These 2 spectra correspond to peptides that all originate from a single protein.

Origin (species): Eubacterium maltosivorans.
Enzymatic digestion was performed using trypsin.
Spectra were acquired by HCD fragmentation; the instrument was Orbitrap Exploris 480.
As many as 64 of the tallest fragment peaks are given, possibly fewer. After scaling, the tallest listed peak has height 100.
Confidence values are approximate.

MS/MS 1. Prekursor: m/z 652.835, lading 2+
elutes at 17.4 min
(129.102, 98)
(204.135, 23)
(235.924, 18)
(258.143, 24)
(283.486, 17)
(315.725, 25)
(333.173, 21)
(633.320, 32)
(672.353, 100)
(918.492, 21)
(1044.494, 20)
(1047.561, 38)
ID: KEEFVPIEEGK [90%]
Identified fragments:
(129.102, 98) <y_1-H2O>
(204.135, 23) <y_2>
(235.924, 18) <?>
(258.143, 24) <b_2>
(283.486, 17) <?>
(315.725, 25) <?>
(333.173, 21) <y_3>
(633.320, 32) <b_5>
(672.353, 100) <y_6>
(918.492, 21) <y_8>
(1044.494, 20) <?>
(1047.561, 38) <?>

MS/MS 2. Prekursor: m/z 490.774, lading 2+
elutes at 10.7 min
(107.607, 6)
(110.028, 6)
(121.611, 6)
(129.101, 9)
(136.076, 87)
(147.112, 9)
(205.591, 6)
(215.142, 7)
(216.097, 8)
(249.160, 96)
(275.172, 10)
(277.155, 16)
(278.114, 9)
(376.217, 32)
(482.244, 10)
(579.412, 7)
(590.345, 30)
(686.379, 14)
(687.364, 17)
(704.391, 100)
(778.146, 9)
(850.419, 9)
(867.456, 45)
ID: LYNTLTQK [99%]
Identified fragments:
(107.607, 6) <?>
(110.028, 6) <?>
(121.611, 6) <?>
(129.101, 9) <y_1-H2O>
(136.076, 87) <imm. Y>
(147.112, 9) <y_1>
(205.591, 6) <?>
(215.142, 7) <?>
(216.097, 8) <int NT>
(249.160, 96) <a_2>
(275.172, 10) <y_2>
(277.155, 16) <b_2>
(278.114, 9) <int YN>
(376.217, 32) <y_3>
(482.244, 10) <?>
(579.412, 7) <?>
(590.345, 30) <y_5>
(686.379, 14) <y_6-H2O>
(687.364, 17) <y_6-NH3>
(704.391, 100) <y_6>
(778.146, 9) <?>
(850.419, 9) <y_7-NH3>
(867.456, 45) <y_7>

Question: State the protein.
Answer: Cysteine--tRNA ligase (cysS, A0A4P9C7G6).

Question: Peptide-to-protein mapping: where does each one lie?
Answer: LYNTLTQK (3-10), KEEFVPIEEGK (11-21).

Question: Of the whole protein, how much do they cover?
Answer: 19/465 residues (4%).